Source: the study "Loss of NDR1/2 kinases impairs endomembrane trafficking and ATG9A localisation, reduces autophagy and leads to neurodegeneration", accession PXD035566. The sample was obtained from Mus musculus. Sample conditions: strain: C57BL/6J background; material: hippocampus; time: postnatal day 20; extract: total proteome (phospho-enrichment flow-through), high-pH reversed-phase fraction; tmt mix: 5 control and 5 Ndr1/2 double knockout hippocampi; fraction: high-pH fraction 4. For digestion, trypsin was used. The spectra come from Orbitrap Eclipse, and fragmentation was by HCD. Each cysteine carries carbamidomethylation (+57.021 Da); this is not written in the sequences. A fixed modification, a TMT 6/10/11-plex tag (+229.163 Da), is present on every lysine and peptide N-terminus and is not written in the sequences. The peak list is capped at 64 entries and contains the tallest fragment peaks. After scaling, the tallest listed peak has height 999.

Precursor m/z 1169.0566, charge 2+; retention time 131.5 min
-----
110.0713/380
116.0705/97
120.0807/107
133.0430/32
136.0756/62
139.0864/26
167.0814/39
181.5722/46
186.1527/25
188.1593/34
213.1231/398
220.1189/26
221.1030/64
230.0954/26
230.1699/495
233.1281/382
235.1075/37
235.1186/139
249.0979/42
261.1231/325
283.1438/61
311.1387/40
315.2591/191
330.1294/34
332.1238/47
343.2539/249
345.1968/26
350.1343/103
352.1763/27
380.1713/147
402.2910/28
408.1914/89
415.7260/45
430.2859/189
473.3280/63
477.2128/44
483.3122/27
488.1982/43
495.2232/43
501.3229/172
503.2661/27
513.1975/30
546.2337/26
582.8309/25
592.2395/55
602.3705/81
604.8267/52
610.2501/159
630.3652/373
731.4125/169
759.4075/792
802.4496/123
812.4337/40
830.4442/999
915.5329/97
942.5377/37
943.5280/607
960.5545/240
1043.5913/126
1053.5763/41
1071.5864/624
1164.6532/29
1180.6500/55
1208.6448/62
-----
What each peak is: 116.0705 (y1), 213.1231 (y2), 343.2539 (b1), 430.2859 (b2), 501.3229 (b3), 630.3652 (b4), 759.4075 (b5), 830.4442 (b6), 943.5280 (b7), 1071.5864 (b8), 1208.6448 (b9), 604.8267 (b9²⁺), 483.3122 (b3-H2O), 812.4337 (b6-H2O), 1053.5763 (b8-H2O), 315.2591 (a1), 402.2910 (a2), 473.3280 (a3), 602.3705 (a4), 731.4125 (a5), 802.4496 (a6), 915.5329 (a7), 1043.5913 (a8), 1180.6500 (a9), 233.1281 (internal PY-CO), 235.1075 (internal FS), 235.1186 (internal HP), 261.1231 (internal PY), 283.1438 (internal YF-CO), 311.1387 (internal YF), 330.1294 (internal AEE), 332.1238 (internal FSD-H2O), 350.1343 (internal FSD), 408.1914 (internal PYF), 495.2232 (internal PYFS), 513.1975 (internal YFSD), 610.2501 (internal PYFSD), 110.0713 (imm H), 120.0807 (imm F), 133.0430 (imm C(cam)), 136.0756 (imm Y), 230.1699 (tag ion)
Possible peptides: {"ISAEEALQHPYFSDFCPP": "very high"}
Precursor mass error: +0.0 ppm
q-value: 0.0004
Protein's organism: Mus musculus
Measured neutral mass: 2336.099 Da
Order not fixed by the main ion series: P10-C16